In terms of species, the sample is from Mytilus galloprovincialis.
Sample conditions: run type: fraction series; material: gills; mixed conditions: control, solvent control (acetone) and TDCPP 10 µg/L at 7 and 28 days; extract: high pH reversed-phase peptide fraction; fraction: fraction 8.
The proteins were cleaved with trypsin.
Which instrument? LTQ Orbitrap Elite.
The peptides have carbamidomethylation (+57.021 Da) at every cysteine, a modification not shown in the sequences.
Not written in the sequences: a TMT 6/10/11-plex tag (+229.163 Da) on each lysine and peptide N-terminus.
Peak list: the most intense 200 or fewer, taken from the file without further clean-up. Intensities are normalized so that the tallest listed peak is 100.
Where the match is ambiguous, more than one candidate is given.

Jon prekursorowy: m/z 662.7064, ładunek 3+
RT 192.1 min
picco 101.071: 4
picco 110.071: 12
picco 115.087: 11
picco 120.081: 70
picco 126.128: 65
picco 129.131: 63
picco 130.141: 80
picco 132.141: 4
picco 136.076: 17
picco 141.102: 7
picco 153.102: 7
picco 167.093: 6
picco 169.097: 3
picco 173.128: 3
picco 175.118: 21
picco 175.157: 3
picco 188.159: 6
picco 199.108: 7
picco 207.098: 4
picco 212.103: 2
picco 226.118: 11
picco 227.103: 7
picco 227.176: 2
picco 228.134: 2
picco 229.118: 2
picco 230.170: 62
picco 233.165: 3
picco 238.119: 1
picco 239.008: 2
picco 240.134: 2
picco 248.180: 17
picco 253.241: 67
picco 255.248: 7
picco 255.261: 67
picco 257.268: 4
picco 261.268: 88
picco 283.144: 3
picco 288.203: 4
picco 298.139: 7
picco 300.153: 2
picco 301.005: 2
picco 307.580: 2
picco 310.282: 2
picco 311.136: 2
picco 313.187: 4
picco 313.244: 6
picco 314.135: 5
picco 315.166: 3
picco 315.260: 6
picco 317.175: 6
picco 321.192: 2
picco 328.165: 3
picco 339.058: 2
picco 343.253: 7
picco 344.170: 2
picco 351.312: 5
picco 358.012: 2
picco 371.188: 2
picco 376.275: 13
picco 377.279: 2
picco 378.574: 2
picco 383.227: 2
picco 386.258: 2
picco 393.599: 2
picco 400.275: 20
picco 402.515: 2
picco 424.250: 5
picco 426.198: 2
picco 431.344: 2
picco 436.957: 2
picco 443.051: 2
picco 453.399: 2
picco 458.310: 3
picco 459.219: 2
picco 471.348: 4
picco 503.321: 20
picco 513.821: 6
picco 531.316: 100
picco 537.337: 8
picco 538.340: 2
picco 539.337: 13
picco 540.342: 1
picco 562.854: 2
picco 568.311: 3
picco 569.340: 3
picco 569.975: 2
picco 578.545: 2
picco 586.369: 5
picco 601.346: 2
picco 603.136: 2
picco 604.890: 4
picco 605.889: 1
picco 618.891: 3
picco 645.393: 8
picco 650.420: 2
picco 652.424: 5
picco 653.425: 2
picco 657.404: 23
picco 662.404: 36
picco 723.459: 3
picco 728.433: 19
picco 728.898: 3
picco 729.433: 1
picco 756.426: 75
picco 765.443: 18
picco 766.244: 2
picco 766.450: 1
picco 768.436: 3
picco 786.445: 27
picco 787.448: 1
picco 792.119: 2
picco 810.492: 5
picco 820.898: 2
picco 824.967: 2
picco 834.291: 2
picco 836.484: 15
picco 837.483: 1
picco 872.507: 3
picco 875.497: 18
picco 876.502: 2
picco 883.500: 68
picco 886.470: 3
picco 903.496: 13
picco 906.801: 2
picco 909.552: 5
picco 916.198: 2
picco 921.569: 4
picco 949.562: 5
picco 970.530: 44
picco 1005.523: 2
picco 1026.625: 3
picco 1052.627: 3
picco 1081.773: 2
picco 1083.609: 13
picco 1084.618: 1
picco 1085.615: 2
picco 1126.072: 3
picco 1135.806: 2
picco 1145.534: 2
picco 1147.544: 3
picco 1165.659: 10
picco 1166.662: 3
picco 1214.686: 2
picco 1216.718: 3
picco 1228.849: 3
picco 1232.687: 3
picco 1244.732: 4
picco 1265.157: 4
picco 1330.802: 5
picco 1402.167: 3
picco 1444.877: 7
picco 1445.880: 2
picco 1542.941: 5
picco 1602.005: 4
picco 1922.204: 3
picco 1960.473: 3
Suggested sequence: LGMPQFLSPEAQGLLR (confidence 99%)
Modifications: only the fixed ones; Calculated monoisotopic mass: 1985.0971 Da; Share of listed intensity explained: 56%; Protein match: Ribosomal protein S6 kinase (MGAL_10B027742, A0A8B6C8G8); Position in protein: 276-291; Organism: Mytilus galloprovincialis
Ion assignments: {"175.12": "y(1)", "288.20": "y(2)", "458.31": "y(4)", "586.37": "y(5)", "657.40": "y(6)", "786.45": "y(7)", "883.50": "y(8)", "970.53": "y(9)", "1083.61": "y(10)", "343.25": "b(1)", "400.28": "b(2)", "531.32": "b(3)", "756.43": "b(5)", "903.50": "b(6)", "569.34": "y(5)-NH3", "768.44": "y(7)-H2O", "886.47": "b(6)-NH3", "315.26": "a(1)", "503.32": "a(3)", "728.43": "a(5)", "875.50": "a(6)", "199.11": "int. PE-CO", "226.12": "int. PQ", "227.10": "int. PE", "227.18": "int. LL", "298.14": "int. PEA", "314.14": "int. SPE", "426.20": "int. PEAQ", "101.07": "Imm-Q", "120.08": "Imm-F", "230.17": "whole tag", "126.13": "tag reporter", "129.13": "tag reporter", "130.14": "tag reporter", "729.43": "a(5) 13C", "787.45": "y(7) 13C", "876.50": "a(6) 13C", "1084.62": "y(10) 13C"}